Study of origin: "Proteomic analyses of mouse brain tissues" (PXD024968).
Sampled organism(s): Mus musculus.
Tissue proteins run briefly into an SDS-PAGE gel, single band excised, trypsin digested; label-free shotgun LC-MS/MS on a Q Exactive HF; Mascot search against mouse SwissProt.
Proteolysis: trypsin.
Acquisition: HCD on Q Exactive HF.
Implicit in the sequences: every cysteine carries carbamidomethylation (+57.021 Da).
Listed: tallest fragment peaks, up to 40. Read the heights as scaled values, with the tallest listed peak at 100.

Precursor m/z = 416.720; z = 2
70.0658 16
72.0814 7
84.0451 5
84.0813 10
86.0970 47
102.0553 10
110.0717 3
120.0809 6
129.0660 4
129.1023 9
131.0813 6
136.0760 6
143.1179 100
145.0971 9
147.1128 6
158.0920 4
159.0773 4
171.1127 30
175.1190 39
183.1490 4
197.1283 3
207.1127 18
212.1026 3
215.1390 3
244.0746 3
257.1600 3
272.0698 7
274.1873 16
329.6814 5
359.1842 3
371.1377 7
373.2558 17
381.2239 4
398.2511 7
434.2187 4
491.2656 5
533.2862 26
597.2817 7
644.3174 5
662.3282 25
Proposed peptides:
* GLECVVR (prob. 99%)
Cleavages seen: 5 of 6; From protein: Titin (Ttn, A2ASS6); Residues: 22808-22814; Precursor neutral mass: 831.425 Da
Fragment matches: 72.0814 [immonium V]; 84.0451 [immonium E-H2O]; 86.0970 [immonium L/I]; 102.0553 [immonium E]; 143.1179 [a2]; 158.0920 [y1-NH3]; 171.1127 [b2]; 175.1190 [y1]; 257.1600 [y2-NH3]; 274.1873 [y2]; 373.2558 [y3]; 533.2862 [y4]; 644.3174 [y5-H2O]; 662.3282 [y5]